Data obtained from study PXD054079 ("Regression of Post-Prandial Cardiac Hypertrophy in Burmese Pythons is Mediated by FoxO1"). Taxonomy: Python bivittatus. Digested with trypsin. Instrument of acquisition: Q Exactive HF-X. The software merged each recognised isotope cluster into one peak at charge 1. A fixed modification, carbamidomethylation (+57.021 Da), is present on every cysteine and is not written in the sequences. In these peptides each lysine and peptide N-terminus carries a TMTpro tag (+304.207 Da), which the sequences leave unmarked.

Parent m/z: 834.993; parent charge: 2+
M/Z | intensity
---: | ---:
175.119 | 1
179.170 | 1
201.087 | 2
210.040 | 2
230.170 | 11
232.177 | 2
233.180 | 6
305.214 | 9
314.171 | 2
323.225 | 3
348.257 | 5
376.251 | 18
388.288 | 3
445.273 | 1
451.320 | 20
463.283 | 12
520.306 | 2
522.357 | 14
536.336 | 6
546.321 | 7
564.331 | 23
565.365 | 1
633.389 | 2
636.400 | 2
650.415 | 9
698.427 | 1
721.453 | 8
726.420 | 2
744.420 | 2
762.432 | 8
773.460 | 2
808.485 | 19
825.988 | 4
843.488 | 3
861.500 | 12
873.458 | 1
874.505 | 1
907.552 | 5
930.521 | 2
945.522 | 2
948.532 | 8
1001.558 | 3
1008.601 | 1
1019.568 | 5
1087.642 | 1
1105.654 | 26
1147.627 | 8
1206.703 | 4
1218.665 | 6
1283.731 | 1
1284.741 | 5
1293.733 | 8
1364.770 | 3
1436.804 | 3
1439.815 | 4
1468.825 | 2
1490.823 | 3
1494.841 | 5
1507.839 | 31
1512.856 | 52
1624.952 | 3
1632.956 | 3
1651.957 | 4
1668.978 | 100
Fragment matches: 305.214 -> tag ion | 348.257 -> a1 | 376.251 -> b1 | 445.273 -> b2-18 | 451.320 -> y1 | 463.283 -> b2 | 522.357 -> y2 | 536.336 -> a3 | 546.321 -> b3-18 | 564.331 -> b3 | 633.389 -> y3-17 | 650.415 -> y3 | 721.453 -> y4 | 744.420 -> b5-18 | 762.432 -> b5 | 808.485 -> y5 | 825.988 -> precursor-18^2+ | 843.488 -> b6-18 | 861.500 -> b6 | 907.552 -> y6 | 930.521 -> b7-18 | 948.532 -> b7 | 1001.558 -> b8-18 | 1008.601 -> y7 | 1019.568 -> b8 | 1087.642 -> y8-18 | 1105.654 -> y8 | 1147.627 -> b9 | 1206.703 -> y9 | 1218.665 -> b10 | 1293.733 -> y10 | 1668.978 -> precursor
ID: ASTPTVSAQAK
Chance of being right: 0.99
Molecular formula: C60[13C]14H127N15[15N]4O23 | Calculated mass: 1667.9703 Da | Explained intensity: 68% | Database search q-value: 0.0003 | Measured neutral mass: 1667.971 Da | Stretches of unproven order: none